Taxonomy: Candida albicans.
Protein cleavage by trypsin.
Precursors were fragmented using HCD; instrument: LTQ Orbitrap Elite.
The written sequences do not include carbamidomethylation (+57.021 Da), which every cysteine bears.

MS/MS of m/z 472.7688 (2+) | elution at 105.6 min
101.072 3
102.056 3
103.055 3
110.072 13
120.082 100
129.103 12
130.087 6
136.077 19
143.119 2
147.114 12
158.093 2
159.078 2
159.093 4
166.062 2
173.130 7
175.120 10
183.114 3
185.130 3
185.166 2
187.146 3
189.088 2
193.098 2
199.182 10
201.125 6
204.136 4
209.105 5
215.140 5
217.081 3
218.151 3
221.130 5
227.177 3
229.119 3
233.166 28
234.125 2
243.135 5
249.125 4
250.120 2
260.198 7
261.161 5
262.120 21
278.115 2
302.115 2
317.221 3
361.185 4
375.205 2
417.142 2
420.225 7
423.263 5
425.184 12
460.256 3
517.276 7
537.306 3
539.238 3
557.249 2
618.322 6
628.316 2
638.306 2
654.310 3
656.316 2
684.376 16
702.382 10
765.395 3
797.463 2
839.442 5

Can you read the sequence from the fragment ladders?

Neutral precursor mass: 943.523 Da, from m/z 472.7688 at charge 2+.

y series, read from the C-terminus, starting from water plus a proton (19.018):
y1 147.114: +128.096 = K
y2 260.198: +113.084 = L/I
y3 423.263: +163.065 = Y
y4 537.306: +114.043 = N
y5 684.376: +147.070 = F
y6 797.463: +113.087 = L/I
MH+ minus the last y ion: 147.07 = F

So the match is FIFNYLK, and its mass works out to 943.517 Da. These steps cannot tell L from I.

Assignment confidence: 99%
Peak labels: immonium F at 120.08 | a2 at 233.17 | internal FN at 262.12 | immonium Y at 136.08 | y5 at 684.38 | internal FNY at 425.18 | y1-H2O at 129.10 | y1 at 147.11 | y2 at 260.20 | y1-NH3 at 130.09 | y3 at 423.26 | b2 at 261.16 | y4 at 537.31 | y6 at 797.46 | internal IFN at 375.21 | internal NY-CO at 250.12 | internal NY at 278.12 | internal FN-CO at 234.13